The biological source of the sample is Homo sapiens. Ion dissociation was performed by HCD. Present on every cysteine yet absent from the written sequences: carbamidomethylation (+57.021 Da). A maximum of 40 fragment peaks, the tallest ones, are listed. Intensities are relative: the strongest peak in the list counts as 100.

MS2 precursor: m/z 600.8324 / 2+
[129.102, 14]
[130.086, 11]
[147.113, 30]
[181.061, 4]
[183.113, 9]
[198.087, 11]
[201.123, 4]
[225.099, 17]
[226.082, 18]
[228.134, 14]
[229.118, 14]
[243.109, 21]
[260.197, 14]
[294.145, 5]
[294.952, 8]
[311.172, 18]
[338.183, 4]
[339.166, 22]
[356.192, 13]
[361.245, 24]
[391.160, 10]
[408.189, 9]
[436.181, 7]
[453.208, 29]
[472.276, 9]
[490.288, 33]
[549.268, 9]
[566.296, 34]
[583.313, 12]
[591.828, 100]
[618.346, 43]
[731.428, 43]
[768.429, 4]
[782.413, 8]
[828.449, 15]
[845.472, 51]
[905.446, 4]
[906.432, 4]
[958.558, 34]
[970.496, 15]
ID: QNLNLQETLK [0.99]
PTMs: none; Calculated mass: 1199.6510 Da; Mass error: -0.6 ppm; Backbone bonds with an ion: 8 of 9; Protein match: Oxidized low-density lipoprotein receptor 1 (OLR1, P78380); Protein positions: 126-135; Protein's organism: Homo sapiens
Labelled peaks:
| m/z | ion |
|---|---|
| 147.113 | y1 |
| 260.197 | y2 |
| 361.245 | y3 |
| 490.288 | y4 |
| 618.346 | y5 |
| 731.428 | y6 |
| 845.472 | y7 |
| 958.558 | y8 |
| 243.109 | b2 |
| 356.192 | b3 |
| 129.102 | y1-18 |
| 130.086 | y1-17 |
| 472.276 | y4-18 |
| 828.449 | y7-17 |
| 225.099 | b2-18 |
| 226.082 | b2-17 |
| 338.183 | b3-18 |
| 339.166 | b3-17 |
| 453.208 | b4-17 |
| 566.296 | b5-17 |
| 591.828 | parent-18^2+ |
| 228.134 | int. NL |